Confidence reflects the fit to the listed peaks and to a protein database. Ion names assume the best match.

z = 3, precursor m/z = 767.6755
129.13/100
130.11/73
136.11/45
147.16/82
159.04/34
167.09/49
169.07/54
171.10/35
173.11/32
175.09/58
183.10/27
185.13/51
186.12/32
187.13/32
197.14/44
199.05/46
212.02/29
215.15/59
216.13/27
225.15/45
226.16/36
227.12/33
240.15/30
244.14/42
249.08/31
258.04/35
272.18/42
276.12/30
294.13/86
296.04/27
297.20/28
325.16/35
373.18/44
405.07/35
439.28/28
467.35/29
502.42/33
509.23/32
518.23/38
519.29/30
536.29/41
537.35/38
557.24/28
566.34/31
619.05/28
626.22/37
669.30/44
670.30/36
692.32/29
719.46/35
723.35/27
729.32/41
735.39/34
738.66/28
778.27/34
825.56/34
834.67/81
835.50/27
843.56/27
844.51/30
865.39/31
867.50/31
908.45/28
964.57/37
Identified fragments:
mz,ion
129.13,y1-H2O+
147.16,y1+
212.02,y3++
276.12,b2+
294.13,y2+
373.18,b3+
536.29,y9++
735.39,prec-H3PO4+++
778.27,b13++
Call: KFPEEAECES[Phospho]PEVLIPEM[Oxidation]K
Estimated confidence: 0.99
PTMs: phosphorylation on S10 and oxidation on M18
Explained intensity: 19%
Organism: Mus musculus
Precursor neutral mass: 2300.005 Da

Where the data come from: The sample originates from Mus musculus. MS/MS acquired on Orbitrap Fusion Lumos. MS2 resolution: low (0.5 m/z tolerance).